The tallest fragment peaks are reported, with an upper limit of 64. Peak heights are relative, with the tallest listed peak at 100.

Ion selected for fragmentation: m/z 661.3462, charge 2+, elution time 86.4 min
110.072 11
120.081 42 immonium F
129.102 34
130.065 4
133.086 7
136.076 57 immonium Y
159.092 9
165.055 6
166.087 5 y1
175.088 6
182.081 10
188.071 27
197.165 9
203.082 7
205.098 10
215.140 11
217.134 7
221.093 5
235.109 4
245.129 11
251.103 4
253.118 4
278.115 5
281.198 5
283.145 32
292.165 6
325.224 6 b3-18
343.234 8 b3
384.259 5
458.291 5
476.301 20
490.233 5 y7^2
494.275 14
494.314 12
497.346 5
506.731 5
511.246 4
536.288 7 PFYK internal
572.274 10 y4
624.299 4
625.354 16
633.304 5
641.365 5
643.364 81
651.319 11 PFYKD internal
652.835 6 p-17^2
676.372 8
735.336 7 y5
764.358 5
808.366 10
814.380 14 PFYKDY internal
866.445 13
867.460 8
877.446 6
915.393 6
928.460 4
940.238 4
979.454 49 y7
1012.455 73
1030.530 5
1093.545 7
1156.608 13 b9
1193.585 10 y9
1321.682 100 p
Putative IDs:
  KTLPFYKDYF, 99%
PTMs: none | Explained intensity: 38% | Bonds covered: 5 of 9 | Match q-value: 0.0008

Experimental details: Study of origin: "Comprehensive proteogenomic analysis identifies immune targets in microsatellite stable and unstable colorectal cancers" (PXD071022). Sampled organism(s): Homo sapiens. The peptides went into the measurement without being digested by a protease. Spectrometer: Orbitrap Ascend.